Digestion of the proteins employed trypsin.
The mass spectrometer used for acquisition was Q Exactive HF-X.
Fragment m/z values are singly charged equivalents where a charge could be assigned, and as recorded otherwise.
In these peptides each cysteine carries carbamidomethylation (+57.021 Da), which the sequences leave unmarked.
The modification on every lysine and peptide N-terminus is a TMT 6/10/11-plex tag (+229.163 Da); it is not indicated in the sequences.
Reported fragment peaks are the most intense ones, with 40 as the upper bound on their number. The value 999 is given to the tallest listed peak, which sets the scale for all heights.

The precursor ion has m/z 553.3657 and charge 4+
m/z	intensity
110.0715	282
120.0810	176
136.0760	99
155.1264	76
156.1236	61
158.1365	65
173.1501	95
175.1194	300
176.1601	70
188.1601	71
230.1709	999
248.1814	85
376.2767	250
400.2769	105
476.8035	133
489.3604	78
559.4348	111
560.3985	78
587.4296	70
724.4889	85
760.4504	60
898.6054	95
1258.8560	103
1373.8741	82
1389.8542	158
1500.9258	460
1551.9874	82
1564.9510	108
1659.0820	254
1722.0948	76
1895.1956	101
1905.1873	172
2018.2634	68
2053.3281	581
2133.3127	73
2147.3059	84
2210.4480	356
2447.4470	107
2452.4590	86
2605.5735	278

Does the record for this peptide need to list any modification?
No, none to report.

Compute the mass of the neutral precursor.
Evaluating 4 × (m/z − 1.00728) gives 2209.434 Da.

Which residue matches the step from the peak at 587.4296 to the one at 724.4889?
Taking the difference yields 137.0593, in agreement with histidine (H), residue mass 137.0589.

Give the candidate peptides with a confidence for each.
KHLDLKEVAIK, very strong, 99%

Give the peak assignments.
110.0715 immonium H | 230.1709 intact tag | 376.2767 y1 | 476.8035 b4++ | 489.3604 y2 | 559.4348 a1 | 560.3985 y3 | 587.4296 b1 | 724.4889 b2 | 1258.8560 y7 | 1373.8741 y8 | 1551.9874 b7 | 1722.0948 b9 | 2210.4480 precursor

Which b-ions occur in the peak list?
b1, b2, b4, b7 and b9.

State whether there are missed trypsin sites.
Missed after K1 and K6; count 2.

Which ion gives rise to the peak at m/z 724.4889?
It is b2 at m/z 724.4889: the first 2 residues (KH), charge 1+.

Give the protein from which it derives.
Atlastin-2 (ATL2, Q8NHH9), residues 417 to 427.